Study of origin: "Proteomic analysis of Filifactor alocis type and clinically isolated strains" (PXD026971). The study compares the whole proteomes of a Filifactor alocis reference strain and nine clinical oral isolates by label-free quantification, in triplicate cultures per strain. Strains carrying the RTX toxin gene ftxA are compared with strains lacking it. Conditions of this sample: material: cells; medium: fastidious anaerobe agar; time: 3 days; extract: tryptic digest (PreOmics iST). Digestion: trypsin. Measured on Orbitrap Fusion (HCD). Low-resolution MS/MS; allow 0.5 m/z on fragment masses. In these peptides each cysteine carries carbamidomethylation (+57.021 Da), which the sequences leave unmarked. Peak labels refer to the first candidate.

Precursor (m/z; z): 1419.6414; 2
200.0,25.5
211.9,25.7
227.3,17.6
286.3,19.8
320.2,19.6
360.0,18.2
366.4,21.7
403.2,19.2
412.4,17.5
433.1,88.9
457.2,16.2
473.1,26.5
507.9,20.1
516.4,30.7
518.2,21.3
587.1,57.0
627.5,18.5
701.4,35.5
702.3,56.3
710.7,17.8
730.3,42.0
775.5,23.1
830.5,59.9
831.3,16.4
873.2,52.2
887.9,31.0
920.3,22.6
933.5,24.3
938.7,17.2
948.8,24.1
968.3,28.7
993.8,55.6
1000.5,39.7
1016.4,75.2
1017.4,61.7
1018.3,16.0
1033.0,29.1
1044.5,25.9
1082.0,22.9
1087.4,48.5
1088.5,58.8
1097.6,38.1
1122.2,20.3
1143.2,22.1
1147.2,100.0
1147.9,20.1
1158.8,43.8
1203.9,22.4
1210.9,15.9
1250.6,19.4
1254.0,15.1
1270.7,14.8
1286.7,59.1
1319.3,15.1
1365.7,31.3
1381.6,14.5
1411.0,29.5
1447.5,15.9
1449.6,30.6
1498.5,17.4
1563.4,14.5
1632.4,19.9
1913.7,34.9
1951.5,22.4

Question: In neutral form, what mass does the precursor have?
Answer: 2837.268 Da. Working: subtract the proton mass 1.00728 from the m/z, then multiply by 2.

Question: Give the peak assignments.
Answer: 403.2 [y3 +NNR], 516.4 [y4 +L], 587.1 [y5 +A], 701.4 [y6 +N], 830.5 [y7 +E], 1016.4 [y8 +W], 1087.4 [y9 +A], 1158.8 [y10 +A], 1286.7 [y11 +Q], 1449.6 [y12 +Y], 1147.2 [y19++], 1203.9 [y20++ +L], 286.3 [b3 +IDG], 433.1 [b4 +F], 1000.5 [b9-NH3], 518.2 [a5]

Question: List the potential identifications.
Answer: IDGFLPNMEEENYQAAWENALNNR, 0.99

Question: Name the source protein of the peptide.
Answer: phosphoenolpyruvate carboxykinase (ATP) (HMPREF0389_01410, D6GTH2), residues 493 to 516.

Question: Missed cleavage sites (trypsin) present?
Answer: Missed sites: 0.